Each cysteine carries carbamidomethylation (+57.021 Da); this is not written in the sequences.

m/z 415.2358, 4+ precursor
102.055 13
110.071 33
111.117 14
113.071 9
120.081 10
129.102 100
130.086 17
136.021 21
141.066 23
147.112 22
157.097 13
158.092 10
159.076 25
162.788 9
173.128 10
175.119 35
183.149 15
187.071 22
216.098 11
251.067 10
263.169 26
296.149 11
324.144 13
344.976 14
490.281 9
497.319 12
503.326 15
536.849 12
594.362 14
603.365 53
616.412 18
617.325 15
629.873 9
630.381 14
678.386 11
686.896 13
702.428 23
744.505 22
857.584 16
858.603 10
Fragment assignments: y1+ +R at 175.119; y4+ +SIK at 503.326; y5+ +L at 616.412; y6+ +K at 744.505; y7+ +I at 857.584; y9++ +SQ at 536.849; y10++ +D at 594.362; y11++ +A at 629.873; y12++ +N at 686.896; b2+ +VG at 157.097; y1-NH3+ at 158.092; y12-NH3++ at 678.386; a2+ at 129.102; imm. E at 102.055
Best hit: VGENADSQIKLSIKR - high
Molecular formula: C70H124N22O24; Precursor error: -1.1 ppm; Cleavages seen: 10 of 14; From protein: Histone H1.0 (H1-0, P07305); Position in protein: 60-74; Organism: Homo sapiens; Residues whose order the peaks leave open: V1-G2, S7-Q8, S12-K14

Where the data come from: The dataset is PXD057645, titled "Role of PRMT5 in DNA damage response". The sample was sourced from Homo sapiens. Conditions of this sample: treatment: untreated. Proteolysis: trypsin. Instrument = Orbitrap Exploris 240; fragmentation = HCD.